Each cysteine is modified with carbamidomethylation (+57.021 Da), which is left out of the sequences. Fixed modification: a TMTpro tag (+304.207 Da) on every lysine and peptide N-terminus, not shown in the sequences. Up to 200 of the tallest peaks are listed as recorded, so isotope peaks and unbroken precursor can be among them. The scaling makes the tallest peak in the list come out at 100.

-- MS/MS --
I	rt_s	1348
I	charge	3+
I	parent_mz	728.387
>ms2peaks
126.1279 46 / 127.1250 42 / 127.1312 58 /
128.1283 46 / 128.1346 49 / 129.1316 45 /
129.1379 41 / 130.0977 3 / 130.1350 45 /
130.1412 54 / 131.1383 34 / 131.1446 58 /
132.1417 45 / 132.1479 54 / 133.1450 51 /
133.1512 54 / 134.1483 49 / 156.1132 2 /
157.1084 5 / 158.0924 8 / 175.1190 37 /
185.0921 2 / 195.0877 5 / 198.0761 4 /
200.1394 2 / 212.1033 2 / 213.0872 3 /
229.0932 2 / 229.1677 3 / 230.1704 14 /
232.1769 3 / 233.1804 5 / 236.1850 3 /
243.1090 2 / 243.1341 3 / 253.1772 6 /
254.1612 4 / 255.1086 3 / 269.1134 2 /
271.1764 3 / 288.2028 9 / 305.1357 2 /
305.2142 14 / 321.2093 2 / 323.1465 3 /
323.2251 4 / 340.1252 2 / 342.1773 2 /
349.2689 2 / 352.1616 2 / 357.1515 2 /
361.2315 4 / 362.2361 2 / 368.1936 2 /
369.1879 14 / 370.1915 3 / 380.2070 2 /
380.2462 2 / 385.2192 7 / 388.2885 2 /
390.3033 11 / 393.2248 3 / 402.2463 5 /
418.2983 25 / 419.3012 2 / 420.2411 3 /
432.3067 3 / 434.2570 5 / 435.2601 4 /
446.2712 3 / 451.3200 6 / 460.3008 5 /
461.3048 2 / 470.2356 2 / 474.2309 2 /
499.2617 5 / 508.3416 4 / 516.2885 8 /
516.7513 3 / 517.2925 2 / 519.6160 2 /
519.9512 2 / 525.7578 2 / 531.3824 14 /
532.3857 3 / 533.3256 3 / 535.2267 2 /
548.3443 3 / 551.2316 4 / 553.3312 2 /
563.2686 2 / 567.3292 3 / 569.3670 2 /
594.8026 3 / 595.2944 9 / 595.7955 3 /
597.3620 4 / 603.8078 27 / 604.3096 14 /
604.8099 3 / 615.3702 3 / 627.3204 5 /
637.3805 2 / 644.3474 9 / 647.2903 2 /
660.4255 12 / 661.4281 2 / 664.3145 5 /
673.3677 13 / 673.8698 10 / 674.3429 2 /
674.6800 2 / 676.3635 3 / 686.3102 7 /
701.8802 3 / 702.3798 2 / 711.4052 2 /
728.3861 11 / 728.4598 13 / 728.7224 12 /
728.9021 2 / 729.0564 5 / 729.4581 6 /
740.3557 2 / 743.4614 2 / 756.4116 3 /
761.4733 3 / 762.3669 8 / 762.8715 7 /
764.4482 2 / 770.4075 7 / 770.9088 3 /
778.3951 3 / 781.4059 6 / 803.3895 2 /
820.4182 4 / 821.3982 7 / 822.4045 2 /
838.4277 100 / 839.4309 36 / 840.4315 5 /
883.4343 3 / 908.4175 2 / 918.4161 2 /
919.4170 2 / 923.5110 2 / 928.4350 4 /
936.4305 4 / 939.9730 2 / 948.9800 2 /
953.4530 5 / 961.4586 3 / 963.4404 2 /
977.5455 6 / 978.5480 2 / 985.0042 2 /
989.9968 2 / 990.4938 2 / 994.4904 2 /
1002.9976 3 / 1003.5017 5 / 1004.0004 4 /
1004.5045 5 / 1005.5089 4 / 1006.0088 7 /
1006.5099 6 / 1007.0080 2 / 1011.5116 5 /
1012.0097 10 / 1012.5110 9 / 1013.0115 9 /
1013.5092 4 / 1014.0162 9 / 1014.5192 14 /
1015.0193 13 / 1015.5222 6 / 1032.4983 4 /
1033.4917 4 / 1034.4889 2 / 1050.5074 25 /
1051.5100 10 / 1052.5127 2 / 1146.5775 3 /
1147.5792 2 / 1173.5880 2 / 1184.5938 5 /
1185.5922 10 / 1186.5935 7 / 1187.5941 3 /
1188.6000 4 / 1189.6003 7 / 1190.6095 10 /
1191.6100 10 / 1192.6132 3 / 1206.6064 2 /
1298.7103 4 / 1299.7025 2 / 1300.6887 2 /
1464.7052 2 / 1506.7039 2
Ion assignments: 126.1279 is tag reporter, 127.1250 is tag reporter, 127.1312 is tag reporter, 128.1283 is tag reporter, 128.1346 is tag reporter, 129.1316 is tag reporter, 129.1379 is tag reporter, 130.1350 is tag reporter, 130.1412 is tag reporter, 131.1383 is tag reporter, 131.1446 is tag reporter, 132.1417 is tag reporter, 132.1479 is tag reporter, 133.1450 is tag reporter, 133.1512 is tag reporter, 134.1483 is tag reporter, 157.1084 is y1-H2O, 158.0924 is y1-NH3, 175.1190 is y1, 185.0921 is int. PD-CO, 195.0877 is int. GH, 213.0872 is int. PD, 229.0932 is int. NN, 243.1090 is int. QN, 243.1341 is int. LE, 254.1612 is int. RP, 271.1764 is y2-NH3, 288.2028 is y2, 305.2142 is cleaved tag, 323.1465 is int. GHQ, 342.1773 is int. NNL, 357.1515 is int. QNN, 369.1879 is int. DRP, 370.1915 is int. DRP iso1, 385.2192 is y3-NH3, 390.3033 is a1, 402.2463 is y3, 418.2983 is b1, 419.3012 is b1 iso1, 470.2356 is int. TDRP, 474.2309 is int. TTDR, 499.2617 is y4-NH3, 516.2885 is y4, 516.7513 is y9-H2O^2+, 517.2925 is y4 iso1, 525.7578 is y9^2+, 531.3824 is b2, 532.3857 is b2 iso1, 535.2267 is int. PDGHQ, 567.3292 is b7^2+, 594.8026 is y10-H2O^2+, 595.2944 is y10-NH3^2+, 595.7955 is y10-NH3^2+ iso1, 603.8078 is y10^2+, 604.3096 is y10^2+ iso1, 604.8099 is y10^2+ iso2, 627.3204 is y5-NH3, 644.3474 is y5, 660.4255 is b3, 661.4281 is b3 iso1, 673.3677 is b9^2+, 673.8698 is b9^2+ iso1, 701.8802 is b10^2+, 702.3798 is b10^2+ iso1, 728.3861 is precursor^3+, 728.7224 is precursor^3+ iso1, 729.0564 is precursor^3+ iso2, 743.4614 is b4-H2O, 761.4733 is b4, 762.3669 is y13^2+, 762.8715 is y13^2+ iso1, 770.4075 is b11^2+, 770.9088 is b11^2+ iso1, 781.4059 is y6, 821.3982 is y7-NH3, 822.4045 is y7-NH3 iso1, 838.4277 is y7, 839.4309 is y7 iso1, 840.4315 is y7 iso2, 883.4343 is y15^2+, 936.4305 is y8-NH3, 939.9730 is b14-NH3^2+, 953.4530 is y8, 977.5455 is b6, 978.5480 is b6 iso1, 1032.4983 is y9-H2O, 1050.5074 is y9, 1051.5100 is y9 iso1, 1052.5127 is y9 iso2, 1188.6000 is y10-H2O, 1206.6064 is y10, 1506.7039 is y13-NH3
Match: LLETTDRPDGHQNNLR (confident, 99%)
Modified residues: only the fixed ones; Molecular formula: C85[13C]7H152N28[15N]2O31; Explained intensity: 76%; Backbone bonds with an ion: 14 of 15; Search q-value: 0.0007; Protein match: Importin subunit beta-1 (Kpnb1, P52296); Taxon: Rattus norvegicus; Measured neutral mass: 2182.139 Da; Residues the ladder does not order: T5-D6

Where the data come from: The sample originates from Rattus norvegicus. Recorded for this sample: material: whole brain. Enzyme: trypsin. Spectra were acquired by HCD fragmentation; the instrument was Orbitrap Fusion.